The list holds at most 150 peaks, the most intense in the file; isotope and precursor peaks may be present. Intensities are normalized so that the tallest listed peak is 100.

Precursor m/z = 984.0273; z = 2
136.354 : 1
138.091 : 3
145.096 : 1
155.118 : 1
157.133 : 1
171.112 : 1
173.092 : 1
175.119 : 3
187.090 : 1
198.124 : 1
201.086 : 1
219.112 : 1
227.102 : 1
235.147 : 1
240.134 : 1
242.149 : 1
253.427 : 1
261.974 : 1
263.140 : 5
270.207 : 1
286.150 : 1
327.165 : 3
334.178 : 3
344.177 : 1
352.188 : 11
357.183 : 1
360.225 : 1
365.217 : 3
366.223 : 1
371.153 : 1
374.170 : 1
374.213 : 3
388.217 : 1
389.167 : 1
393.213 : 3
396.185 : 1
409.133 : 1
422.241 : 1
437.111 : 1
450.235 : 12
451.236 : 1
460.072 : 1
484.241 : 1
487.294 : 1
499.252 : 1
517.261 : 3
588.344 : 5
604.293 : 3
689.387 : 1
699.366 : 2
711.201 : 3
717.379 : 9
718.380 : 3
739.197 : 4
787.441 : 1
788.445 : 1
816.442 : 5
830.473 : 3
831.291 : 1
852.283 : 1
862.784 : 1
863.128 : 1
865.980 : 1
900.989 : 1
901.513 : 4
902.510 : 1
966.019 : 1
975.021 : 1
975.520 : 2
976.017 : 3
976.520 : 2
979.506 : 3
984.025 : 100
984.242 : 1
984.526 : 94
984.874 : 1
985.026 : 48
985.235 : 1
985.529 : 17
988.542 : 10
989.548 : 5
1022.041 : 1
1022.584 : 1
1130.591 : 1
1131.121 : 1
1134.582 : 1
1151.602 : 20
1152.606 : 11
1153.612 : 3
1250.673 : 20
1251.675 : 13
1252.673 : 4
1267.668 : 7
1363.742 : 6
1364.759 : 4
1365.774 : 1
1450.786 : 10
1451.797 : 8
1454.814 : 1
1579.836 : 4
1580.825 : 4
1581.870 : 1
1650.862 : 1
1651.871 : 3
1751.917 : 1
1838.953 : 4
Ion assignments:
175.12: y1
374.21: y3
487.29: y4
588.34: y5
830.47: y7
901.51: y8
988.54: y9
1151.60: y10
1363.74: y12
1450.79: y13
1579.84: y14
1650.86: y15
1751.92: y16
1838.95: y17
388.22: b4
517.26: b5
604.29: b6
717.38: b7
816.44: b8
979.51: b9
1250.67: b12
286.15: y2-NH3
357.18: y3-NH3
1134.58: y10-NH3
198.12: b2-H2O
499.25: b5-H2O
699.37: b7-H2O
360.23: a4
689.39: a7
788.45: a8
975.02: prec-H2O(2+)
975.52: prec-NH3(2+)
984.03: prec(2+)
145.10: internal TA-CO
173.09: internal TA
201.09: internal AE
263.14: internal VY
389.17: internal STAE
718.38: b7 isotope
902.51: y8 isotope
976.02: prec-NH3(2+) isotope
976.52: prec-NH3(2+) 2nd isotope
984.53: prec(2+) isotope
985.03: prec(2+) 2nd isotope
985.53: prec(2+) 3rd isotope
989.55: y9 isotope
1152.61: y10 isotope
1153.61: y10 2nd isotope
1251.68: b12 isotope
1252.67: b12 2nd isotope
1451.80: y13 isotope
Candidates:
  KSTAESIVYSALETLAQR | very strong
Mods: none | Formula: C85H143N23O30 | Monoisotopic mass: 1966.0371 Da | Error: +1.5 ppm | Share of listed intensity explained: 82% | Backbone bonds with an ion: 16 of 17 | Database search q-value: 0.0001 | Neutral mass: 1966.040 Da | Residues whose order the peaks leave open: A16-Q17

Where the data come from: Sample conditions: method: data-dependent acquisition. The proteins underwent trypsin digestion. Fragmentation technique: HCD.